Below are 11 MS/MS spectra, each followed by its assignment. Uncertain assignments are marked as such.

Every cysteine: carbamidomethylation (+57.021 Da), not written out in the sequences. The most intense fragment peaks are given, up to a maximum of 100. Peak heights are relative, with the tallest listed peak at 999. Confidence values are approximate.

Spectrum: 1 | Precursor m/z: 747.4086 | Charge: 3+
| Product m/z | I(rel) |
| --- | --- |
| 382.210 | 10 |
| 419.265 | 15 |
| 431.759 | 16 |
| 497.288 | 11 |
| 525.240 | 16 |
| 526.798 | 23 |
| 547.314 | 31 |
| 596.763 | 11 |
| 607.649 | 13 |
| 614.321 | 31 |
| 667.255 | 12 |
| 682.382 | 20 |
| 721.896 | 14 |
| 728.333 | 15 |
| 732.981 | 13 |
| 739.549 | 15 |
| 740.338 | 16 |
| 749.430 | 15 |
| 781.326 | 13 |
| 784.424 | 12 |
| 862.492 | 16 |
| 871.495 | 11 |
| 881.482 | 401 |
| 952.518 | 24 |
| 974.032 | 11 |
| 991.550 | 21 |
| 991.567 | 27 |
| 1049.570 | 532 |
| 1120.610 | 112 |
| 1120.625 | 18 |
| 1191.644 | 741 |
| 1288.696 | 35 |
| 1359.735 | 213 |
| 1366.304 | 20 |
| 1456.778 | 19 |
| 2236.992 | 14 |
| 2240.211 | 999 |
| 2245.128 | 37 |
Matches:
* RHQK(hib)IIEEAPAPGINPEVR | 85%
* something unlisted | 15%
Matched peaks: 382.210 internal-PGIN, 431.759 b6++, 614.321 y5, 749.430 b5, 784.424 y7, 881.482 y8, 952.518 y9, 974.032 y17++, 991.567 b7, 1049.570 y10, 1120.610 b8, 1191.644 b9, 1288.696 b10, 1359.735 b11, 1456.778 b12, 2240.211 prec

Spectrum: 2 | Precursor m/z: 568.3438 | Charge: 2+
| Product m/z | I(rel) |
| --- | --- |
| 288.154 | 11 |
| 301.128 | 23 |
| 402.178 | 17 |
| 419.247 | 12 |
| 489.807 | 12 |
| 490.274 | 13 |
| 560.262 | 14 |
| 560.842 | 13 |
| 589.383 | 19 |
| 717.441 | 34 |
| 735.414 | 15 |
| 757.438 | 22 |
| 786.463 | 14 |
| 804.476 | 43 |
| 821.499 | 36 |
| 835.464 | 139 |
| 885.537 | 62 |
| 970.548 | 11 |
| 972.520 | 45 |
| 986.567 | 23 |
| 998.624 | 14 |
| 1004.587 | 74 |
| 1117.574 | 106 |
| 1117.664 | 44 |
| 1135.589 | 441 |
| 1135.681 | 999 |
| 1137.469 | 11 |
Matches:
* HLKPLQSK(lac)L | 40%
* something unlisted | 60%
Matched peaks: 419.247 y3, 589.383 b5, 717.441 b6, 757.438 y6, 786.463 b7-H2O, 804.476 b7, 885.537 y7, 986.567 b8-H2O, 998.624 y8, 1004.587 b8, 1135.681 prec

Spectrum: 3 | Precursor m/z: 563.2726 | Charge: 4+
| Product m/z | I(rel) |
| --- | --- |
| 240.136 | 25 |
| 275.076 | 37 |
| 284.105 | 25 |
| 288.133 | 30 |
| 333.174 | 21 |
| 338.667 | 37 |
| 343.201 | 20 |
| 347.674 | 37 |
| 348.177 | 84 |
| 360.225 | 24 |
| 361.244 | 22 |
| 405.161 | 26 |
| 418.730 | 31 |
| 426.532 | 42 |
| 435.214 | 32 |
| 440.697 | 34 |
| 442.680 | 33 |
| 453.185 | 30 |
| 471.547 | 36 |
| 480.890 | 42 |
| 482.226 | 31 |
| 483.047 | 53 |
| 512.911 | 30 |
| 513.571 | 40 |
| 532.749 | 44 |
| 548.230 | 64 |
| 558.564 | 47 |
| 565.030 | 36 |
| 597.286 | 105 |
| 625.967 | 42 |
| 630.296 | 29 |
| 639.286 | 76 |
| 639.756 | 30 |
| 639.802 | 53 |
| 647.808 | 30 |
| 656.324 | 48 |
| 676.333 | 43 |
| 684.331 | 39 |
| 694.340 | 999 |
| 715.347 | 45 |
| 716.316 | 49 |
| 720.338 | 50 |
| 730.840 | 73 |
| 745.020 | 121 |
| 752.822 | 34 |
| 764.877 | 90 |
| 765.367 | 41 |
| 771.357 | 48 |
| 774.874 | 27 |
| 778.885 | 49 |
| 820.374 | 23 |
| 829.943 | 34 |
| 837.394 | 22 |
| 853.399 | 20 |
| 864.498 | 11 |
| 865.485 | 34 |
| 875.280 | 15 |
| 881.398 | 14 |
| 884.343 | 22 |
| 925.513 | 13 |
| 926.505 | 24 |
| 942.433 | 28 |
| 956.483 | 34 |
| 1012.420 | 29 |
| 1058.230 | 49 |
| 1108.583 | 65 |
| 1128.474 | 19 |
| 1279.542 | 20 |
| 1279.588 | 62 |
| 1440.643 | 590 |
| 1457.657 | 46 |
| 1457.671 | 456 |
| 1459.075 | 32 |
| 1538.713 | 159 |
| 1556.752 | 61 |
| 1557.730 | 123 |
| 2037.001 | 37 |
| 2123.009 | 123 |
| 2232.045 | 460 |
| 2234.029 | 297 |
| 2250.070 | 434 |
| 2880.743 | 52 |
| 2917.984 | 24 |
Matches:
* QALEHK(hib)DRDDYVPYTGEK | 35%
* something unlisted | 65%
Matched peaks: 333.174 y3, 338.667 y6-H2O++, 347.674 y6++, 597.286 y5, 639.286 b10-NH3++, 647.808 b10++, 676.333 y6-H2O, 684.331 y16+++, 694.340 y6, 720.338 b11-H2O++, 778.885 b12++, 956.483 y8, 1440.643 b11-NH3, 1457.657 y12, 1457.671 b11, 1538.713 b12-H2O, 1556.752 b12, 2250.070 prec

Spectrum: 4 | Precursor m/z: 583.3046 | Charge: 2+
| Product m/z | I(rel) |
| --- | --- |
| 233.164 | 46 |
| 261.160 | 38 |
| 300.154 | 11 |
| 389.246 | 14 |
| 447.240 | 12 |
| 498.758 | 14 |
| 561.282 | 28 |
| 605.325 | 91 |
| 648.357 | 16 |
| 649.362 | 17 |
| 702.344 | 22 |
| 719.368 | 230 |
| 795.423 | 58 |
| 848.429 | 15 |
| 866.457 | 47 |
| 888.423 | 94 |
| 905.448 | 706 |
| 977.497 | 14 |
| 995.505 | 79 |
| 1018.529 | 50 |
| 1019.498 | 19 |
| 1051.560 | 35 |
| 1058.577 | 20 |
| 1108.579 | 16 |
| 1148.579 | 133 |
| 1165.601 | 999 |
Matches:
* AVEAFETAK(lac)K | 35%
* IFWQMLAEK | 5%
* something unlisted | 60%
Matched peaks, taking the likeliest candidate: 300.154 b3, 648.357 y5, 795.423 y6, 866.457 y7, 977.497 y8-H2O, 995.505 y8, 1019.498 b9, 1165.601 prec

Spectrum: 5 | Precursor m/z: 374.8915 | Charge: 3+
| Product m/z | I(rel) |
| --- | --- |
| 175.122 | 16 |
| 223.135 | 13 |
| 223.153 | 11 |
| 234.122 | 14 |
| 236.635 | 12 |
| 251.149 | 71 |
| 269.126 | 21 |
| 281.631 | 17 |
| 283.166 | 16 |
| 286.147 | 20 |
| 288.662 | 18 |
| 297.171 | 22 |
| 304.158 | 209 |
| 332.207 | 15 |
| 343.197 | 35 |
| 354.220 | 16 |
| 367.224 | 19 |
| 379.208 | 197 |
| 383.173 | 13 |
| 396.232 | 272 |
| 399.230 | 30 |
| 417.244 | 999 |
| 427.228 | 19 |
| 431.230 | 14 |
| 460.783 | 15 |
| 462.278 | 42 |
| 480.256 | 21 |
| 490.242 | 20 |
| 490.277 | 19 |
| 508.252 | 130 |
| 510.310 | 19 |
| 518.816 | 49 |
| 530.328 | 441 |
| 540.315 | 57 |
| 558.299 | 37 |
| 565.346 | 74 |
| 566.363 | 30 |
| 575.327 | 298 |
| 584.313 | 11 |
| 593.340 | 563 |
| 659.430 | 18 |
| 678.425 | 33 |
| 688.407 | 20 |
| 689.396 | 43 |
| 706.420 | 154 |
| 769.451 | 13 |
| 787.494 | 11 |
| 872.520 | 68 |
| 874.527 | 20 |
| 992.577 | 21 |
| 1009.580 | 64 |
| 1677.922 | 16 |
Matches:
* LHQK(hib)LLER | 90%
Matched peaks: 175.122 y1, 223.153 a2, 251.149 b2, 286.147 y2-H2O, 288.662 b4-NH3++, 297.171 b4++, 304.158 y2, 343.197 internal-QK(hib), 379.208 b3, 399.230 y3-H2O, 417.244 y3, 480.256 internal-HQK(hib), 530.328 y4, 565.346 a4, 575.327 b4-H2O, 593.340 b4, 678.425 a5, 688.407 b5-H2O, 689.396 b5-NH3, 706.420 b5, 872.520 y6, 1009.580 y7

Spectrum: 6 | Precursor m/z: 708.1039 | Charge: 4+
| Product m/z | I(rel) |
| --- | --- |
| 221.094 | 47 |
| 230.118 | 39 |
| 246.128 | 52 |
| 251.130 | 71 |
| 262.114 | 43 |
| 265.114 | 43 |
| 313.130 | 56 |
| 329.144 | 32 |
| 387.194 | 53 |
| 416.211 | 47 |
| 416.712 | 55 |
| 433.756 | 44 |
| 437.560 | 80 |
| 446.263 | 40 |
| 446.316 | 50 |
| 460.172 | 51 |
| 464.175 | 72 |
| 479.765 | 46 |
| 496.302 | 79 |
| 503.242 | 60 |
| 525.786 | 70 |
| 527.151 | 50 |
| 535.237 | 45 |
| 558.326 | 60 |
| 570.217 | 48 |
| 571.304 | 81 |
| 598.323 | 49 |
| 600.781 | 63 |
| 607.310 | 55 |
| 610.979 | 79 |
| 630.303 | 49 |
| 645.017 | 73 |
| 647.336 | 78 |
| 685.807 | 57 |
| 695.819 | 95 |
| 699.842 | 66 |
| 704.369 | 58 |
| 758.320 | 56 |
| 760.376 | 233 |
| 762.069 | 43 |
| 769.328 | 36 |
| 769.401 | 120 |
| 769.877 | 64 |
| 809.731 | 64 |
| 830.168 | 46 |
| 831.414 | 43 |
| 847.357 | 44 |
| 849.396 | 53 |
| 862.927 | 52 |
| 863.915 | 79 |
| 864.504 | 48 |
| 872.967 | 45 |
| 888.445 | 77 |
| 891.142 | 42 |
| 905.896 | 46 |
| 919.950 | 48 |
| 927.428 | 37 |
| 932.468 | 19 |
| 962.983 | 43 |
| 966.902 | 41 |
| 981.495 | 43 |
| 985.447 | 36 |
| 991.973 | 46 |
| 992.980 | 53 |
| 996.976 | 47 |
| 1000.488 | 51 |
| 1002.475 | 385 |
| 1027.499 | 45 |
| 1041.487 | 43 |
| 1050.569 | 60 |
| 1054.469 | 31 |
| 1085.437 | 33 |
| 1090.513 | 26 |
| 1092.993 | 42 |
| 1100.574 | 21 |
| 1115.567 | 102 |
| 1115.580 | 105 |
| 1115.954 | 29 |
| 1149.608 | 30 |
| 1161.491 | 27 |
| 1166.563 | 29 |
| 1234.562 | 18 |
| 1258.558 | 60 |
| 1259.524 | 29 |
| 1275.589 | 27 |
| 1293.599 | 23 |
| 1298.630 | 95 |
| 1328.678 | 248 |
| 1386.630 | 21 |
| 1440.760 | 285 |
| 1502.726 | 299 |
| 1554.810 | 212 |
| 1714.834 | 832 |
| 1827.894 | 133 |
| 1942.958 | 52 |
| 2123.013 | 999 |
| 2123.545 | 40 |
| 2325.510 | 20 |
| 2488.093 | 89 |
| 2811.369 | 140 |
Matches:
* THFFLNAGNLCNLNYGEGPK(hib)AHIR | 85%
* something unlisted | 15%
Matched peaks: 416.211 b7++, 464.175 internal-NYGE, 496.302 y4, 525.786 y9++, 598.323 y10-H2O++, 607.310 y10++, 760.376 b6, 769.401 y13-NH3++, 831.414 b7, 849.396 y14-NH3++, 864.504 y7, 888.445 b8, 962.983 y16-NH3++, 985.447 b9-NH3, 1002.475 b9, 1050.569 y9, 1115.567 b10, 1258.558 b11-NH3, 1275.589 b11, 1440.760 y12, 1502.726 b13, 1554.810 y13, 1714.834 y14, 1827.894 y15

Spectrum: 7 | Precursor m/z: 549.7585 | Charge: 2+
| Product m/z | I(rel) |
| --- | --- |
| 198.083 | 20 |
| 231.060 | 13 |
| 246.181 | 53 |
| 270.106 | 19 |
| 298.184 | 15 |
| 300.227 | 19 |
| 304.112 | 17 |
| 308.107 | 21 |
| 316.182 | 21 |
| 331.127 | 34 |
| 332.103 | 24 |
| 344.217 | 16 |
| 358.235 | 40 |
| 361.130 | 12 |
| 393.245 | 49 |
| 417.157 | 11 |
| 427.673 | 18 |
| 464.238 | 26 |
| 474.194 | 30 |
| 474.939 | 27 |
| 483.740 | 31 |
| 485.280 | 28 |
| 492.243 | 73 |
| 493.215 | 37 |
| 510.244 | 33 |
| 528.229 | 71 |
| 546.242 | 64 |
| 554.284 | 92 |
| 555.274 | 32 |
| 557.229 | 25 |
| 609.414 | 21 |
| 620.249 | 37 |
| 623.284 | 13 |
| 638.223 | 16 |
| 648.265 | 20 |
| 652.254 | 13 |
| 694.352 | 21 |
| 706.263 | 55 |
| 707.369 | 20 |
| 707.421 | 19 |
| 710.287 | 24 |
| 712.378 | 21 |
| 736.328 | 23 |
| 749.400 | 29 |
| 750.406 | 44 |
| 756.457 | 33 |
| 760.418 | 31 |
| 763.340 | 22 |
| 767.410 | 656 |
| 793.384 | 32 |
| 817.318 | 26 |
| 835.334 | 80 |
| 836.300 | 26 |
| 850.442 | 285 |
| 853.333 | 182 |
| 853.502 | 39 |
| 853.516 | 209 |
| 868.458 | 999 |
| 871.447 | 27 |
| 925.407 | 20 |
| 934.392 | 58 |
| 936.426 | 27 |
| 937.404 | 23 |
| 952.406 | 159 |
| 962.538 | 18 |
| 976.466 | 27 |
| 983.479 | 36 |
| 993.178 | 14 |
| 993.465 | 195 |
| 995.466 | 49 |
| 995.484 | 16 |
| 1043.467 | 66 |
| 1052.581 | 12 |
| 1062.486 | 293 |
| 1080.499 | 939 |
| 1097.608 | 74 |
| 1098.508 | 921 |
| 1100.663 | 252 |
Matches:
* DDTK(hib)CFVK | 90%
Matched peaks: 231.060 b2, 246.181 y2, 304.112 a3, 308.107 internal-CF, 316.182 internal-TK(hib), 332.103 b3, 393.245 y3, 483.740 y7-NH3++, 492.243 y7++, 528.229 b4-H2O, 546.242 b4, 623.284 internal-TK(hib)CF, 706.263 b5, 767.410 y5, 835.334 b6-H2O, 836.300 b6-NH3, 850.442 y6-H2O, 853.333 b6, 868.458 y6, 934.392 b7-H2O, 952.406 b7, 983.479 y7, 1098.508 prec

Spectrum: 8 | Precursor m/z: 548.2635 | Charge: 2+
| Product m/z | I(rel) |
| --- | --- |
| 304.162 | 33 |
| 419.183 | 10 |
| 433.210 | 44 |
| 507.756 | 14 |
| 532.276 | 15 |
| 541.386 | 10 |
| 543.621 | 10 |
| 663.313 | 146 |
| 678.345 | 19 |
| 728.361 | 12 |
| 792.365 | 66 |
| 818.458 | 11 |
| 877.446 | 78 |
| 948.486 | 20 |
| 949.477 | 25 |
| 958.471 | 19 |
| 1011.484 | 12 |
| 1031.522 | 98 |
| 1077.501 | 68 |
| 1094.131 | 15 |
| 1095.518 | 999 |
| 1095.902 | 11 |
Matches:
* M(ox)AK(hib)MIDER | 90%
Matched peaks: 304.162 y2, 419.183 y3, 433.210 b3, 532.276 y4, 663.313 y5, 728.361 b6-CH4SO, 792.365 b6, 877.446 y6, 948.486 y7, 1095.518 prec

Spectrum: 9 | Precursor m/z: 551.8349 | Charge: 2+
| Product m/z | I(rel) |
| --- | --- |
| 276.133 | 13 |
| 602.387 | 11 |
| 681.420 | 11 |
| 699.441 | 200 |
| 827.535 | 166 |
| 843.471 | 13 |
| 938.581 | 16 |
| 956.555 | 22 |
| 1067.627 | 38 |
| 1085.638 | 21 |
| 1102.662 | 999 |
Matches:
* FQKPK(hib)QLK | 85%
* something unlisted | 15%
Matched peaks: 276.133 b2, 602.387 y4, 699.441 y5, 827.535 y6, 843.471 b6, 956.555 b7, 1102.662 prec

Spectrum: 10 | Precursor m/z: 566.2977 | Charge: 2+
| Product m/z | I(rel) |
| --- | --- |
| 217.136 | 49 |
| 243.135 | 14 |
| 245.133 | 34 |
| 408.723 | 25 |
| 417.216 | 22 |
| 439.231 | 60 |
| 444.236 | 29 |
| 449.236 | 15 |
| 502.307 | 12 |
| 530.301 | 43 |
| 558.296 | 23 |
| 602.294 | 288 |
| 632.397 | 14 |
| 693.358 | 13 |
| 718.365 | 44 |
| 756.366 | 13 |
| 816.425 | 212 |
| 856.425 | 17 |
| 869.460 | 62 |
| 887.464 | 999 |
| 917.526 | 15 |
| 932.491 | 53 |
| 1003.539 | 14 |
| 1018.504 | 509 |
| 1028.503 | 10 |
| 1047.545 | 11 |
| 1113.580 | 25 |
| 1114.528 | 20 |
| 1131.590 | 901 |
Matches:
* IMAK(hib)YYTR | 90%
Matched peaks: 217.136 a2, 245.133 b2, 417.216 internal-MAK(hib), 439.231 y3, 444.236 y6++, 449.236 internal-AK(hib)Y, 502.307 a4, 530.301 b4, 602.294 y4, 693.358 b5, 816.425 y5, 856.425 b6, 869.460 y6-H2O, 887.464 y6, 1018.504 y7, 1131.590 prec

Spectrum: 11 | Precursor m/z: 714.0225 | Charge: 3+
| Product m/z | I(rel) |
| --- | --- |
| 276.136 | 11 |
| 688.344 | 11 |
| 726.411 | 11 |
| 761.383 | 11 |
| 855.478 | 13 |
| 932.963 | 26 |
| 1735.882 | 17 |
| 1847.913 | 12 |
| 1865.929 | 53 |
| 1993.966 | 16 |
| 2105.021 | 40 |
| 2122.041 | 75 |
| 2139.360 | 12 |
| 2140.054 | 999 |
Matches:
* FQEK(hib)QEHCIQLESHLK | 40%
* something unlisted | 60%
Matched peaks: 276.136 b2, 688.344 y11-H2O++, 726.411 y6, 761.383 y12++, 932.963 y14++, 1735.882 y13, 1847.913 y14-NH3, 1993.966 b15, 2140.054 prec

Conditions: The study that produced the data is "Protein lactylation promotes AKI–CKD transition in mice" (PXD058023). Sample source (organism): Mus musculus. The proteins had been digested by trypsin. Note that the instrument was timsTOF Pro. Fragments with a clear isotope pattern were recalculated as singly charged ions.